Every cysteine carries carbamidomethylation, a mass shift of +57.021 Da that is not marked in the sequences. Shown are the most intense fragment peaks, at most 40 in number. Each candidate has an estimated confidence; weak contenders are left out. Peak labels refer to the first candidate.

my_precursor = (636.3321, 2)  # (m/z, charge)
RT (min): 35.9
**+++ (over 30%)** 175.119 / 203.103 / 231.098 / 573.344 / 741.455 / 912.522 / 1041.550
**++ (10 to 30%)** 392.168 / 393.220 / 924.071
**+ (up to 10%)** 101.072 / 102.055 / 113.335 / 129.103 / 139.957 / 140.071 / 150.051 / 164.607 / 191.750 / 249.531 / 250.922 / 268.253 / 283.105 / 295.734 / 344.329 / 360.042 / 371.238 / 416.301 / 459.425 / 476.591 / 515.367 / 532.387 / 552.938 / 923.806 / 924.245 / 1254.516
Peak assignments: 102.055 imm E, 175.119 y1, 203.103 a2, 231.098 b2, 371.238 y6++, 416.301 y3, 515.367 y4, 741.455 y6, 912.522 y8, 1041.550 y9
Putative IDs:
#1 TEEGNPEVLKR | 0.99
Modifications: none; Chemical formula: C53H90N16O20; Calculated mass: 1270.6517 Da; Precursor error: -1.6 ppm; Explained intensity: 58%; Bonds covered: 6 of 10; Protein match: Son of sevenless homolog 1 (SOS1, Q07889); Protein positions: 940-950; Protein's organism: Homo sapiens

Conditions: Sample organism: Homo sapiens. Sample conditions: material: cells; genotype: EGFR S1039A; extract: EGFR immunoprecipitate; method: AP-MS, Q Exactive. Proteolysis: trypsin. Fragmented by HCD.